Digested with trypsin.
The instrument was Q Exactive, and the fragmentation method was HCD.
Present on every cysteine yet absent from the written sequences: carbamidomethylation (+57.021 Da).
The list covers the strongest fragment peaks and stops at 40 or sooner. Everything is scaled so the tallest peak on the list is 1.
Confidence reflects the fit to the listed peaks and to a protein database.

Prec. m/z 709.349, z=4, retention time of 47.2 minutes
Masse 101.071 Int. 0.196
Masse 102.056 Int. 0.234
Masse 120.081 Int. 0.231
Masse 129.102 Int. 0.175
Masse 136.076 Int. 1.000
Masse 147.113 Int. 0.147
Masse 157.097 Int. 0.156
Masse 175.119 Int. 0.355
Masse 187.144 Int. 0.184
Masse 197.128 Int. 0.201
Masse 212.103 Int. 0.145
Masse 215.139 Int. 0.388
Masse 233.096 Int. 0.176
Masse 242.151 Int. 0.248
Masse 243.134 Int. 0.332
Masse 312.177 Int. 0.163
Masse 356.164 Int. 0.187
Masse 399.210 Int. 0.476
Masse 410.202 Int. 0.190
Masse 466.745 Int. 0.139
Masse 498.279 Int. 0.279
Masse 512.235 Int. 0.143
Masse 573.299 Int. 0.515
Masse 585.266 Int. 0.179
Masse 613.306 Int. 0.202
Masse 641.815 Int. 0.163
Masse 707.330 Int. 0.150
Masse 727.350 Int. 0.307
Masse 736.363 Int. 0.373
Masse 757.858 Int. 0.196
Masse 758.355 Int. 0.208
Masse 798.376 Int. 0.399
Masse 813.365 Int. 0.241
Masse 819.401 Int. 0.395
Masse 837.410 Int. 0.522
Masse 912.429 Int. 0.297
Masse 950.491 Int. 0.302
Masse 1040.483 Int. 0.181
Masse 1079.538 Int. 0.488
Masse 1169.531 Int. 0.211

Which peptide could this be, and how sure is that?
DRTTVYTLELQTMLEQNANDVSHR (high)

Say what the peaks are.
175.12 → y1 +R
312.18 → y2 +H
399.21 → y3 +S
498.28 → y4 +V
613.31 → y5 +D
727.35 → y6 +N
912.43 → y8 +NA
1040.48 → y9 +Q
1169.53 → y10 +E
585.27 → y10(2+)
641.82 → y11(2+) +L
707.33 → y12(2+) +M
757.86 → y13(2+) +T
573.30 → b5
736.36 → b6 +Y
837.41 → b7 +T
950.49 → b8 +L
1079.54 → b9 +E
512.24 → y9-NH3(2+)
813.37 → y14-NH3(2+)
819.40 → b7-H2O
410.20 → b7-H2O(2+)
466.75 → b8-H2O(2+)
187.14 → TL-CO internal
197.13 → TL-H2O internal
215.14 → TL internal
233.10 → TM internal
242.15 → LQ internal
243.13 → LE internal
101.07 → immonium Q
102.06 → immonium E
136.08 → immonium Y
758.36 → y13(2+)+i

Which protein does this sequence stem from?
Apolipoprotein Ea (apoea, A0A1S3M355), residues 118 to 141.

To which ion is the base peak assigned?
Identity of m/z 136.076: immonium Y - the immonium ion of tyrosine.

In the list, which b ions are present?
b5, b6, b7, b8 and b9.